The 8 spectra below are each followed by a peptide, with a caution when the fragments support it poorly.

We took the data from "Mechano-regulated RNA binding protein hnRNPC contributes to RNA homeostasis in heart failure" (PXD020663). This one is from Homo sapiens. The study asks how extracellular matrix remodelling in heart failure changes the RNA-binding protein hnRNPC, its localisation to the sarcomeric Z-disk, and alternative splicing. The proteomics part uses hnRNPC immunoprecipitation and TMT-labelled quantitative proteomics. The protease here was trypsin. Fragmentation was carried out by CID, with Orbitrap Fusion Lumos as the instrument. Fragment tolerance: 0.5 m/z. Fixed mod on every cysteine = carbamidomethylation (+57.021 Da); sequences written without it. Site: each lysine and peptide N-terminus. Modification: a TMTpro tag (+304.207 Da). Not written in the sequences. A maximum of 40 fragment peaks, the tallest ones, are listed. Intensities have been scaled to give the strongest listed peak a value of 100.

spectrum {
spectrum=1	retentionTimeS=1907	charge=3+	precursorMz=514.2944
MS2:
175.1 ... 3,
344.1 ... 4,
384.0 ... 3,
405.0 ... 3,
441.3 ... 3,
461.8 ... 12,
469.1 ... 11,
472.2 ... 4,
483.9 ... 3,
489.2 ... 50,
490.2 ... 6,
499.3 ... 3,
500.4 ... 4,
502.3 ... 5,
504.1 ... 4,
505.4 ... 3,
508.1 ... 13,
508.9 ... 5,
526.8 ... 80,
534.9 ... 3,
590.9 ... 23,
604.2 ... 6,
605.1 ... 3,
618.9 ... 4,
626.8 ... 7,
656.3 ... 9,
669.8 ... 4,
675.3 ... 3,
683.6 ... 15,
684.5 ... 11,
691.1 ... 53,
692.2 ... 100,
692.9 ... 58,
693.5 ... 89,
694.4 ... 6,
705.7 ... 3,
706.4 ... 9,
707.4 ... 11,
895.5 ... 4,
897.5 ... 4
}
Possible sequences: {"AKEDQWR": "95%"}
Error: -2.7 ppm
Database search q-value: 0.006
Protein: Myomesin-1 (MYOM1, P52179)
Organism: Homo sapiens
Peak labels:
y1: 175.1
y3: 489.2
y4: 604.2
b3++: 469.1
b4++: 526.8
b5++: 590.9
b6++: 683.6
y3-NH3: 472.2
y3 isotope: 490.2
y4 isotope: 605.1

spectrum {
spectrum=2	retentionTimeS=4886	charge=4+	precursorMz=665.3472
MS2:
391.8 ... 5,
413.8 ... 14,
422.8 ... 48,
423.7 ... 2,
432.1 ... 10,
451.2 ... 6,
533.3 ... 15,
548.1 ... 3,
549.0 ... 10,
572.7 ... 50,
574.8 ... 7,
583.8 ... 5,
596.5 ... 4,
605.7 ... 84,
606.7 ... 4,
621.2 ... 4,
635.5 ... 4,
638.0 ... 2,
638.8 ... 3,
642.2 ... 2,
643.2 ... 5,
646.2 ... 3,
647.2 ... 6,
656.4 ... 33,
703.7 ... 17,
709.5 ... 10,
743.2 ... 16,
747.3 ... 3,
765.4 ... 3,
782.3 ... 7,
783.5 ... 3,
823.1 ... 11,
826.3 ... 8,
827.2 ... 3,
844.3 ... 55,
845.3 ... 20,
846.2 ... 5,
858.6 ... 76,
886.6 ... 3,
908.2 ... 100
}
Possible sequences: {"HLGGIPWTYAEDAVPTLTPCR": "99%"}
Error: +0.0 ppm
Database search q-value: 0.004
Protein: Cytochrome b-c1 complex subunit 1, mitochondrial (UQCRC1, P31930)
Organism: Homo sapiens
Peak labels:
y3: 432.1
y4: 533.3
y5: 646.2
y6: 747.3
y7: 844.3
y7++: 422.8
b5: 782.3
b8++: 583.8
b12++: 823.1
b13++: 858.6
b14++: 908.2
y7-H2O: 826.3
b5 isotope: 783.5
y7-H2O isotope: 827.2
y7 isotope: 845.3

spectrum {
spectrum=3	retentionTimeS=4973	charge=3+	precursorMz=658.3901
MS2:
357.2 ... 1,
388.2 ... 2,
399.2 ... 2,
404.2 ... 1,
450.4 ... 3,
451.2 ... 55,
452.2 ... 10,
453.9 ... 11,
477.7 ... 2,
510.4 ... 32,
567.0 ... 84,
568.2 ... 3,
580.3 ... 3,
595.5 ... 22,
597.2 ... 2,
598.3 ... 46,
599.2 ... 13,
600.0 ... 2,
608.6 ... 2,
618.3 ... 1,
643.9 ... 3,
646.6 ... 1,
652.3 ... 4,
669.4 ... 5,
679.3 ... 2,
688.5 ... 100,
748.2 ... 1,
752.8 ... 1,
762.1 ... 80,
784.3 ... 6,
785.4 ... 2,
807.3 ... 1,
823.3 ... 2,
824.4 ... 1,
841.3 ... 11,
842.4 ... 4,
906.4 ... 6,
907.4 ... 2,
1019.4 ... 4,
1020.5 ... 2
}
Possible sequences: {"SQSSLVLIGDAFK": "99%"}
Error: -0.3 ppm
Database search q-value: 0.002
Protein: Myomesin-2 (MYOM2, P54296)
Organism: Homo sapiens
Peak labels:
y1: 451.2
y2: 598.3
y3: 669.4
y4: 784.3
y5: 841.3
y6++: 477.7
b6: 906.4
b6++: 453.9
b7: 1019.4
b7++: 510.4
b8++: 567.0
b9++: 595.5
b11++: 688.5
b12++: 762.1
y2-H2O: 580.3
y5-H2O: 823.3
b10-H2O++: 643.9
y1 isotope: 452.2
y2 isotope: 599.2
y4 isotope: 785.4
y5-H2O isotope: 824.4
y5 isotope: 842.4
b6 isotope: 907.4
b7 isotope: 1020.5

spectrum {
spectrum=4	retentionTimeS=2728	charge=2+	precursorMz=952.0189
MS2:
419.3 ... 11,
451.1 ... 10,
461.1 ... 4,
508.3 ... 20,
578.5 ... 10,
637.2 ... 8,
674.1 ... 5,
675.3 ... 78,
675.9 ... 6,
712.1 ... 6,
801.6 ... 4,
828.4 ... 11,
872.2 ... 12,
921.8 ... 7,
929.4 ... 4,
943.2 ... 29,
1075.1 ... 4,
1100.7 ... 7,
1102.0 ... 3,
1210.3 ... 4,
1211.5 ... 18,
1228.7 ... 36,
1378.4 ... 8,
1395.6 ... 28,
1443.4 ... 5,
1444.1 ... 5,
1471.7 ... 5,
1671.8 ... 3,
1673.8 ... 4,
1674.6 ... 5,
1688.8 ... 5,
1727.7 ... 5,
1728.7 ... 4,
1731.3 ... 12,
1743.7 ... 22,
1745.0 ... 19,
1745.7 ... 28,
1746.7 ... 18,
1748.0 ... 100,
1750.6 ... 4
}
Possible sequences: {"RVDQNWYEGK": "98%"}
Error: -0.7 ppm
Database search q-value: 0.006
Protein: Sorbin and SH3 domain-containing protein 2 (SORBS2, O94875)
Organism: Homo sapiens
Peak labels:
y1: 451.1
y2: 508.3
y3: 637.2
y6: 1100.7
y7: 1228.7
b1: 461.1
b3: 675.3
b8: 1395.6
y7-NH3: 1211.5
parent-H2O++: 943.2

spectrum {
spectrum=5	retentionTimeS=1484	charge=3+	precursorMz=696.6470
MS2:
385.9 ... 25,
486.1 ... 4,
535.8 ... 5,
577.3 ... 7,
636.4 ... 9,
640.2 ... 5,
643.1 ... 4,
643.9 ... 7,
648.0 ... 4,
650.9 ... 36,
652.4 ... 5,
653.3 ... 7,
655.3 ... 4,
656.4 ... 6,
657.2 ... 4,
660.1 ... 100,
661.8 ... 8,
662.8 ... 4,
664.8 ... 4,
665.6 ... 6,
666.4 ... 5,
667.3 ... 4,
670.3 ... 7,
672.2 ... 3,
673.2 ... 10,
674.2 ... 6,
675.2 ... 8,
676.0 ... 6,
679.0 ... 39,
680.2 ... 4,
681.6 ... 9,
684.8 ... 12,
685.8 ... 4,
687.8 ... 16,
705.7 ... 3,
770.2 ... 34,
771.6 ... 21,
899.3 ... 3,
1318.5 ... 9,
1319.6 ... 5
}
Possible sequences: {"HEDGDETTEPPPSGCR": "60%"}
Peak labels:
y6: 673.2
y7: 770.2
y7++: 385.9
y8: 899.3
b9: 1318.5
b9++: 660.1
y6-H2O: 655.3
b9-H2O++: 650.9
y6 isotope: 674.2
b9 isotope: 1319.6

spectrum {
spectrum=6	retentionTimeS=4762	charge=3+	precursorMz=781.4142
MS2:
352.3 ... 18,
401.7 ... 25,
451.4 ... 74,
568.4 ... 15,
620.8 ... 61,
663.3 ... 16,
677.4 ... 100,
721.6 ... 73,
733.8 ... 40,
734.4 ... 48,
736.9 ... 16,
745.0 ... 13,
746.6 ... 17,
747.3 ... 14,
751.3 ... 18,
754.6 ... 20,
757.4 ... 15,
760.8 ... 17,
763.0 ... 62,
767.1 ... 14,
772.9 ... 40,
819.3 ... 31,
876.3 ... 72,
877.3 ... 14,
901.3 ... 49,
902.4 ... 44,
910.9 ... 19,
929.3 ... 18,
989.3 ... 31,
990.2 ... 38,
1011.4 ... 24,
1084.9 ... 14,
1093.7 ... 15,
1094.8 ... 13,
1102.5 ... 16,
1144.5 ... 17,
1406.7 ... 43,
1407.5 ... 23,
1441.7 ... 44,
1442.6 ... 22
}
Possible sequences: {"THCVVPELIIGNGYYFR": "99%"}
Error: -0.3 ppm
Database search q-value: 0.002
Protein: Myosin-binding protein C, cardiac-type (MYBPC3, Q14896)
Organism: Homo sapiens
Peak labels:
y6: 819.3
y7: 876.3
y8: 989.3
y9: 1102.5
y12: 1441.7
y12++: 721.6
b3++: 352.3
b4++: 401.7
b5: 901.3
b5++: 451.4
b8++: 620.8
b9++: 677.4
b10++: 733.8
b14++: 929.3
b15++: 1011.4
b16++: 1084.9
y7 isotope: 877.3
y12 isotope: 1442.6

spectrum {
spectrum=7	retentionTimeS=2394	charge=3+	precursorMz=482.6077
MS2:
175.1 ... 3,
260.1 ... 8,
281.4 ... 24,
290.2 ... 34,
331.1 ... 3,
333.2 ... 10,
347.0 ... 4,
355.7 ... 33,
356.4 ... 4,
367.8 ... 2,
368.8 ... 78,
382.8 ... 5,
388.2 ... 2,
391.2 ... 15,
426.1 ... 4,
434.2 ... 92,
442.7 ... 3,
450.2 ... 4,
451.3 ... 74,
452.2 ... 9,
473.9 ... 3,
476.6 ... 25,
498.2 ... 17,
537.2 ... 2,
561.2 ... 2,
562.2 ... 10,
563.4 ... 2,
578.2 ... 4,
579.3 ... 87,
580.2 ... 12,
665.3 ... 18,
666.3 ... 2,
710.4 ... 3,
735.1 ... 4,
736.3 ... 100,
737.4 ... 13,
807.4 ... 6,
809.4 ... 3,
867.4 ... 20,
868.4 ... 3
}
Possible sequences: {"TMQAMQK": "99%"}
Error: -1.0 ppm
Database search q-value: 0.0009
Protein: Alpha-actinin-2 (ACTN2, P35609)
Organism: Homo sapiens
Peak labels:
y1: 451.3
y2: 579.3
y2++: 290.2
y3: 710.4
y3++: 355.7
y4++: 391.2
b2: 537.2
b3: 665.3
b3++: 333.2
b4: 736.3
b4++: 368.8
b5: 867.4
b5++: 434.2
b6++: 498.2
y2-H2O: 561.2
y2-NH3: 562.2
parent-H2O+++: 476.6
y1 isotope: 452.2
y2-NH3 isotope: 563.4
y2 isotope: 580.2
b3 isotope: 666.3
b4 isotope: 737.4
b5 isotope: 868.4

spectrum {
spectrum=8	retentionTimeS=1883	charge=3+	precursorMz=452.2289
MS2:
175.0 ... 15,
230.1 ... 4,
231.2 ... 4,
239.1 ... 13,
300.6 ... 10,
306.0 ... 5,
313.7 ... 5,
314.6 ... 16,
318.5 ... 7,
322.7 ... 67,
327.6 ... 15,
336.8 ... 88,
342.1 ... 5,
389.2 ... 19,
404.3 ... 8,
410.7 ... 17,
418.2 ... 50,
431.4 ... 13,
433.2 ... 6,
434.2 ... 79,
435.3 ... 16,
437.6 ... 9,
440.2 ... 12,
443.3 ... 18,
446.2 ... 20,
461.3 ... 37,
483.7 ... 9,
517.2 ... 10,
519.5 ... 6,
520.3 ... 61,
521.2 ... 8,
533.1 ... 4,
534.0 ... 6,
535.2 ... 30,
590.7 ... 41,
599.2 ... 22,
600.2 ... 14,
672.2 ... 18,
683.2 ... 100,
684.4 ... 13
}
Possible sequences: {"ETHYMVDR": "99%"}
Error: -1.7 ppm
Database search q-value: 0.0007
Protein: Titin (TTN, Q8WZ42)
Organism: Homo sapiens
Peak labels:
y1: 175.0
y3: 389.2
y4: 520.3
y5: 683.2
y5++: 342.1
y6++: 410.7
y7++: 461.3
b1: 434.2
b2: 535.2
b3: 672.2
b3++: 336.8
b4++: 418.2
b5++: 483.7
b6++: 533.1
b7++: 590.7
b2-H2O: 517.2
parent-H2O+++: 446.2
b1 isotope: 435.3
y4 isotope: 521.2